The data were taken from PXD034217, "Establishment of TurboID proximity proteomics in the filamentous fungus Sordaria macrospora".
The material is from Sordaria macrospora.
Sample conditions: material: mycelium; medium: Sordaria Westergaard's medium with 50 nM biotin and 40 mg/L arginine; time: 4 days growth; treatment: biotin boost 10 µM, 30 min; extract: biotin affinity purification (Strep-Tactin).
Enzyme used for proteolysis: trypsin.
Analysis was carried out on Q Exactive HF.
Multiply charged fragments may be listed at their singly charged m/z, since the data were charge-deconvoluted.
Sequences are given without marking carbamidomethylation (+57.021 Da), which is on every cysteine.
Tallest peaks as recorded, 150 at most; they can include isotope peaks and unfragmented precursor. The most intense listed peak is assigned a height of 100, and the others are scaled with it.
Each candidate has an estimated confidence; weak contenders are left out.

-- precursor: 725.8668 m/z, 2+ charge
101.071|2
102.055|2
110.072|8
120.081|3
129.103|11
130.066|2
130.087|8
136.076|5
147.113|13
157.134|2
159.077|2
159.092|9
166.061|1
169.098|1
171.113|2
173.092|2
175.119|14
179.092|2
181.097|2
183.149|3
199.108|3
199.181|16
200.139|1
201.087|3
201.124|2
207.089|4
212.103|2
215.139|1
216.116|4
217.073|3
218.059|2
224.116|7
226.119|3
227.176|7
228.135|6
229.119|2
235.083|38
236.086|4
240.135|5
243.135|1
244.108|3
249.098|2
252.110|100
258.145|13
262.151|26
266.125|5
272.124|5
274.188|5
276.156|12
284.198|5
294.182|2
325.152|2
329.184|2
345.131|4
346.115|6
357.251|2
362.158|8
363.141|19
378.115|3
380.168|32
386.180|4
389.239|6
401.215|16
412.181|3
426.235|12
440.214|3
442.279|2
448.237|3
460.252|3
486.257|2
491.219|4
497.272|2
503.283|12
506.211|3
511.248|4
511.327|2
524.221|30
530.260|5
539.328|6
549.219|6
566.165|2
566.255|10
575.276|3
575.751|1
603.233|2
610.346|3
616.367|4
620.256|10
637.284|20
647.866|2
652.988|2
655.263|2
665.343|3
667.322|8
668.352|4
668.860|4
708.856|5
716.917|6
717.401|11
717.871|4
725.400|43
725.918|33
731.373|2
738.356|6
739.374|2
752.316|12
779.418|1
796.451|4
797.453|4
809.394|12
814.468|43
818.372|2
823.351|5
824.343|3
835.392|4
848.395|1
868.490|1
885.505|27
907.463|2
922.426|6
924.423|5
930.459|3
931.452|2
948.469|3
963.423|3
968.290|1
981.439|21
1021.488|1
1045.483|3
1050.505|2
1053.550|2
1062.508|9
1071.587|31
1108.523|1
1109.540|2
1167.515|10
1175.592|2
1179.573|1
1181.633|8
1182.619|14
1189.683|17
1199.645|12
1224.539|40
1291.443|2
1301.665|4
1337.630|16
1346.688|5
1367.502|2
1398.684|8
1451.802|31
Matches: {"NHQWAPTLNIEK": 0.90}
Calculated mass: 1449.7365 Da | Intensity explained: 47% | Backbone bonds with an ion: 10 of 11 | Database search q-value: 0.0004 | Neutral mass: 1449.719 Da
Ions assigned: 147.113 is y1; 276.156 is y2; 389.239 is y3; 503.283 is y4; 616.367 is y5; 814.468 is y7; 885.505 is y8; 1071.587 is y9; 1199.645 is y10; 668.860 is y11²⁺; 252.110 is b2; 380.168 is b3; 637.284 is b5; 835.392 is b7; 948.469 is b8; 1062.508 is b9; 1175.592 is b10; 129.103 is y1-H2O; 130.087 is y1-NH3; 258.145 is y2-H2O; 486.257 is y4-NH3; 796.451 is y7-H2O; 1181.633 is y10-H2O; 1182.619 is y10-NH3; 235.083 is b2-NH3; 362.158 is b3-H2O; 363.141 is b3-NH3; 549.219 is b4-NH3; 620.256 is b5-NH3; 930.459 is b8-H2O; 1045.483 is b9-NH3; 224.116 is a2; 169.098 is internal-AP; 171.113 is internal-PT-CO; 181.097 is internal-PT-H2O; 199.108 is internal-PT; 200.139 is internal-LN-CO; 215.139 is internal-TL; 228.135 is internal-LN; 243.135 is internal-IE; 266.125 is internal-HQ; 329.184 is internal-TLN; 386.180 is internal-QWA; 426.235 is internal-PTLN; 101.071 is imm Q; 102.055 is imm E; 110.072 is imm H; 159.092 is imm W; 236.086 is b2-NH3 isotope